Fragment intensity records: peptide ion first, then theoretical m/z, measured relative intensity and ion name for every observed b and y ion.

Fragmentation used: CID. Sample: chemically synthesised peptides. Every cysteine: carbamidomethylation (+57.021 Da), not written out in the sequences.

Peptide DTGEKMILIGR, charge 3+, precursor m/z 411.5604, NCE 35
173.116 221 y3++
175.119 39 y1
217.082 130 b2
229.658 221 y4++
232.140 415 y2
286.200 104 y5++
331.644 65 b6++
345.224 779 y3
351.720 26 y6++
388.186 272 b7++
403.146 156 b4
444.728 506 b8++
458.309 571 y4
480.289 26 y8++
501.270 324 b9++
508.800 999 y9++
531.241 26 b5
559.324 26 y10++
571.393 39 y5
662.281 143 b6
775.365 195 b7
888.450 104 b8

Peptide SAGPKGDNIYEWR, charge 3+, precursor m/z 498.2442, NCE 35
159.076 20 b2
175.119 10 y1
327.156 430 y4++
361.198 100 y2
364.172 40 b8++
383.698 40 y5++
420.714 470 b9++
441.246 20 b5
490.241 310 y3
566.767 40 b11++
639.317 20 y10++
653.304 999 y4
659.807 30 b12++
667.828 290 y11++
727.337 410 b8
840.421 260 b9

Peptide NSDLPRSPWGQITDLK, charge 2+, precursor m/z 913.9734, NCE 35
260.197 50 y2
317.109 50 b3
375.224 40 y3
430.193 30 b4
476.271 80 y4
527.246 20 b5
529.287 20 y9++
572.803 100 y10++
589.356 60 y5
619.799 60 b11++
650.854 30 y11++
676.341 80 b12++
683.347 120 b6
699.380 300 y12++
717.414 40 y6
726.865 50 b13++
755.922 999 y13++
770.379 120 b7
774.436 120 y7
784.379 130 b14++
813.436 150 y14++
840.921 250 b15++
856.952 110 y15++
867.432 50 b8
960.515 30 y8
1053.511 100 b9
1057.568 90 y9
1110.533 60 b10
1144.600 70 y10
1238.591 90 b11
1300.701 30 y11
1351.675 110 b12
1397.754 120 y12
1452.723 50 b13
1510.838 60 y13
1567.750 509 b14
1680.834 90 b15

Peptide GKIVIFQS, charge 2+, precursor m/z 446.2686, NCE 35
186.124 60 b2
234.108 130 y2
299.208 50 b3
381.177 879 y3
393.747 350 b7++
398.276 849 b4
417.758 10 y7++
494.261 689 y4
511.360 999 b5
593.329 70 y5
658.429 230 b6
706.413 110 y6
786.487 270 b7

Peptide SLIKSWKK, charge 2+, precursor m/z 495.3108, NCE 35
147.113 143 y1
201.123 392 b2
275.208 71 y2
314.207 178 b3
395.253 856 y6++
422.258 71 b7++
442.302 107 b4
451.795 143 y7++
461.287 107 y3
529.334 143 b5
548.319 678 y4
676.414 749 y5
715.414 285 b6
789.498 714 y6
843.509 999 b7

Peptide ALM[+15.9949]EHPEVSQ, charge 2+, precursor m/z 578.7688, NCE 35
185.128 30 b2
234.108 470 y2
332.164 30 b3
333.177 50 y3
413.190 10 y7++
461.206 390 b4
462.219 120 y4
486.708 120 y8++
505.734 90 b9++
543.250 100 y9++
559.272 280 y5
598.265 240 b5
696.331 60 y6
824.361 150 b7
825.374 150 y7
923.429 999 b8
972.409 210 y8
1010.461 579 b9